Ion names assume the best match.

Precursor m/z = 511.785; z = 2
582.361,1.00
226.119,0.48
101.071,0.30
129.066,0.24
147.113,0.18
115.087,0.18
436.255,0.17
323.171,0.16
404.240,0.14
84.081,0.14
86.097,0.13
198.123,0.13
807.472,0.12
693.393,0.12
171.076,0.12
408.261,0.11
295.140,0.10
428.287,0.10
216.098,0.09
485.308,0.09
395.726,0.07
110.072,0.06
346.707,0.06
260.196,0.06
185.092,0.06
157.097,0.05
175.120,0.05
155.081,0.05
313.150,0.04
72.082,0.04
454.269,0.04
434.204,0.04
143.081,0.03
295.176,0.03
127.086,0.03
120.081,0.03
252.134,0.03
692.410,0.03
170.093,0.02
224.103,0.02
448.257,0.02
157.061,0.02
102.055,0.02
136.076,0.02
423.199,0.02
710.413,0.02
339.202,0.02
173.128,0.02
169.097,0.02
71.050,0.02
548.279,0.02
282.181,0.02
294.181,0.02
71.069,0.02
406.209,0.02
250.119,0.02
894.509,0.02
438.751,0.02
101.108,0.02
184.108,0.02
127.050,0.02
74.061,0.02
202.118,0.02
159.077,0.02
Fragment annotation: [(147.113, "y1+"), (260.196, "y2+"), (428.287, "y4+"), (485.308, "y5+"), (582.361, "y6+"), (710.413, "y7+"), (807.472, "y8+"), (404.240, "y8++"), (894.509, "y9+"), (129.066, "b2+"), (216.098, "b3+"), (313.150, "b4+"), (693.393, "y7-NH3+"), (395.726, "y8-NH3++"), (438.751, "y9-H2O++"), (295.140, "b4-H2O+"), (423.199, "b5-H2O+"), (101.071, "a2+"), (127.086, "internal PG-CO"), (155.081, "internal PG"), (157.097, "internal SP-CO"), (159.077, "internal AS"), (169.097, "internal PA"), (185.092, "internal SP"), (198.123, "internal PQ-CO"), (226.119, "internal PQ"), (252.134, "internal PGP"), (282.181, "internal PAL"), (323.171, "internal PQP"), (339.202, "internal GPAL"), (436.255, "internal PGPAL"), (548.279, "internal PQPGPA"), (84.081, "K-NH3 immonium"), (86.097, "L/I immonium"), (101.108, "K immonium")]
Shortlist:
* GASPQPGPALK, near certain
Modifications: none; Chemical formula: C45H75N13O14; Calculated mass: 1021.5556 Da; Intensity explained: 79%; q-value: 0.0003; Observed mass: 1021.555 Da

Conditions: The sample originates from Canis lupus familiaris. Proteolytic enzyme: trypsin. Measurements were performed with Q Exactive Plus as the instrument.